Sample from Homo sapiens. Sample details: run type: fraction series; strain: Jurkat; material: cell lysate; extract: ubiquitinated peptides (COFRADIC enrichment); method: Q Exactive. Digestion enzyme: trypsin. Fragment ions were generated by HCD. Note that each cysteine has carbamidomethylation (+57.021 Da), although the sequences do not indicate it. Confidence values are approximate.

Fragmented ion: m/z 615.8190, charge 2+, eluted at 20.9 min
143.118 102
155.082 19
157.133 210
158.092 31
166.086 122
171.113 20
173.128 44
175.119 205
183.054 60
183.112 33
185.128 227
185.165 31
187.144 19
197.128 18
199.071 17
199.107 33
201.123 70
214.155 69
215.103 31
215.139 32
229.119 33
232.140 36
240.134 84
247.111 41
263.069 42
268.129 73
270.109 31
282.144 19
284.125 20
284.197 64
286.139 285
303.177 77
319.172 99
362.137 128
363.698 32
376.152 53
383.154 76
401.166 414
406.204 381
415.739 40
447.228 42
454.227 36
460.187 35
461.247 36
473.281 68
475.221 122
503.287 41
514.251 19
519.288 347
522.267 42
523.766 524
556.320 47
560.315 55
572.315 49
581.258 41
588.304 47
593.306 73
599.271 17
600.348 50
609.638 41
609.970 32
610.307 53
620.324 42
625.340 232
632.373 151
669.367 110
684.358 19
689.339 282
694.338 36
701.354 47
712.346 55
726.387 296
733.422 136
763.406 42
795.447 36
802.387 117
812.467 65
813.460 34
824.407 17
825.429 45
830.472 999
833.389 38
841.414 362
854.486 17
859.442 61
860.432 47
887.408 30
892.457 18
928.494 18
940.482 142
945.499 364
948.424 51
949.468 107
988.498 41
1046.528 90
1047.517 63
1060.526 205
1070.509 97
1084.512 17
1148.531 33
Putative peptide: (+42.01)-KDDPTLLSSGR
P(correct): 0.99
Could also be: none in contention
Molecular formula: C51H87N15O20; Monoisotopic mass: 1229.6252 Da; Precursor error: -1.4 ppm; Matched intensity: 46%; Bonds covered: 10 of 10; Species: Homo sapiens; Precursor neutral mass: 1229.623 Da; Stretches of unproven order: none
Peak identities: 143.12: a1; 158.09: y1-NH3; 171.11: b1; 173.13: int(LS-CO); 175.12: y1; 183.11: int(LS-H2O); 187.14: int(TL-CO); 197.13: int(TL-H2O); 199.11: int(PT); 201.12: int(LS); 215.14: int(TL); 232.14: y2; 268.13: b2-H2O; 286.14: b2; 319.17: y3; 383.15: b3-H2O; 401.17: b3; 406.20: y4; 415.74: y8^2+; 519.29: y5; 581.26: b5-H2O; 599.27: b5; 632.37: y6; 684.36: a6; 694.34: b6-H2O; 712.35: b6; 733.42: y7; 812.47: y8-H2O; 825.43: b7; 830.47: y8; 945.50: y9; 1060.53: y10